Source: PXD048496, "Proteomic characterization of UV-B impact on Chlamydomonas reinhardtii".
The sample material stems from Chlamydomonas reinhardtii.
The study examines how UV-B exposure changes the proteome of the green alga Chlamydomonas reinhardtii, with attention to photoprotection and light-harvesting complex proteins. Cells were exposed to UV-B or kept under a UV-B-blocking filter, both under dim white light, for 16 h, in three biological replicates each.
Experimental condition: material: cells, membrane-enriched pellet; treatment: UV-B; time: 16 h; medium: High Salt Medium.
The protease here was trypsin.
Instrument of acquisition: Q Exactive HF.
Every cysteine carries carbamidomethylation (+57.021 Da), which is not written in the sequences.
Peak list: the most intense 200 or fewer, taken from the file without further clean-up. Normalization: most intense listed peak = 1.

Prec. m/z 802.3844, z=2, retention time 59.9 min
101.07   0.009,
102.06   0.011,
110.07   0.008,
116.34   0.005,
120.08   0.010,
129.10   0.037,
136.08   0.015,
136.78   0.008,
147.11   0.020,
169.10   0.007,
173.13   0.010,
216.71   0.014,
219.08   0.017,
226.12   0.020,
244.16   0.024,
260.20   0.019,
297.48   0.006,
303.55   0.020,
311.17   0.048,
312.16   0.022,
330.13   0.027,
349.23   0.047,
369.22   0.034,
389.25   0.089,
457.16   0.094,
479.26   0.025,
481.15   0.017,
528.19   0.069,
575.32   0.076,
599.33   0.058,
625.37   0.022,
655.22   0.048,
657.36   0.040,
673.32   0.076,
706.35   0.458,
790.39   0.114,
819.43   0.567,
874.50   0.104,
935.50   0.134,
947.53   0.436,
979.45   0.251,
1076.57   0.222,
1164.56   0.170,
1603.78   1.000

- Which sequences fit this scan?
  (pyro)-QSEEAEKLMADTLR (confident)

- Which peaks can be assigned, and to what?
  101.07 immonium Q
102.06 immonium E
330.13 int(EEA)
389.25 y3+
457.16 b4+
528.19 b5+
575.32 y5+
706.35 y6+
819.43 y7+
947.53 y8+
1076.57 y9+

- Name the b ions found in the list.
  b4 and b5.

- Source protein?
  Uncharacterized protein (CHLRE_01g001100v5, A0A2K3E4N7), residues 490 to 503.

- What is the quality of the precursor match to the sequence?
  Calc. m/z 802.3852, error -1.1 ppm.

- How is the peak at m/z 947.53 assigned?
  m/z: 947.53 | Ion: y8+ | Description: the last 8 residues (KLMADTLR), charge 1+